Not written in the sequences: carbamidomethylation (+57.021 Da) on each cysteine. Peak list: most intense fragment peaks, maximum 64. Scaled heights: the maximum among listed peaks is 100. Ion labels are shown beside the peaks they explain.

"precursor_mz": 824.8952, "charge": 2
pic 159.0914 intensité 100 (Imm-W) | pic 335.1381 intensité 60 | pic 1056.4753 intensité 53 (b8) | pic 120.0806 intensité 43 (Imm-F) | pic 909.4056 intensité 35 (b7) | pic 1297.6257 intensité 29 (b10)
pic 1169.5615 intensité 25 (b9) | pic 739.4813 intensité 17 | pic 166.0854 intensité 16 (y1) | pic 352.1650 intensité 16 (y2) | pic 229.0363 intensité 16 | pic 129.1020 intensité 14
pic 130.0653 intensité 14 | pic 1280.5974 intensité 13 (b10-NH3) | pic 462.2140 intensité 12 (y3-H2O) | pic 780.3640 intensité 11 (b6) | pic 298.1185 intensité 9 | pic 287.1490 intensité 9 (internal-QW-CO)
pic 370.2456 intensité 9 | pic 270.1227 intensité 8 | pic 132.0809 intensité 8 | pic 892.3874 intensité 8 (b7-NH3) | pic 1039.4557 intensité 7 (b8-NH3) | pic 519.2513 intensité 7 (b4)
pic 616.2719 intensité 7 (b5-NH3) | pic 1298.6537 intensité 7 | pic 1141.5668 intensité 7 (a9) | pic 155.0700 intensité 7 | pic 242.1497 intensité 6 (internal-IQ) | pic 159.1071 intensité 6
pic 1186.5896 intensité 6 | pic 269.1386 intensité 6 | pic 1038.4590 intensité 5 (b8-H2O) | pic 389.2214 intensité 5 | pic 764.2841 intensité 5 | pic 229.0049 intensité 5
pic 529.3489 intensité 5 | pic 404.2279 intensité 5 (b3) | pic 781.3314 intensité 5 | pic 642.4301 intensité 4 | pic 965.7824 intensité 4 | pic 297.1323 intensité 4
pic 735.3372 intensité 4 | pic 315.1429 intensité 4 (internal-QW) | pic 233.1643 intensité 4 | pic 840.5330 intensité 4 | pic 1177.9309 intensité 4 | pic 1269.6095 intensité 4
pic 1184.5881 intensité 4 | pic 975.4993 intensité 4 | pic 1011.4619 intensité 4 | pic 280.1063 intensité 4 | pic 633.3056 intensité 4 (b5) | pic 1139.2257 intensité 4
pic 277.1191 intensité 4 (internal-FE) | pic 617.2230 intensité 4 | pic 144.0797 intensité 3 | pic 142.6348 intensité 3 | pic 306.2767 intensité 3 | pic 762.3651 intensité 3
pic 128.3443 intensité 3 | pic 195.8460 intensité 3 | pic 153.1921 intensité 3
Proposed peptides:
#1 KFQDNFEFIQWF 99%
Modified residues: none | Formula: C82H105N17O20 | Calculated monoisotopic mass: 1647.7722 Da | Precursor error: +2.2 ppm | Matched intensity: 59% | Cleavages seen: 9 of 11 | Taxon: Homo sapiens | Measured neutral mass: 1647.776 Da | Residues whose order the peaks leave open: K1-Q3

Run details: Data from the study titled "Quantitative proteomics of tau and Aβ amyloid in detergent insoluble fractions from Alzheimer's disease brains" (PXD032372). Sample: Homo sapiens. The sample: material: frontal cortex; clinical group: Alzheimer's disease. Enzyme used for proteolysis: Lys-N. Tandem mass spectra were obtained on Orbitrap Eclipse by means of HCD fragmentation.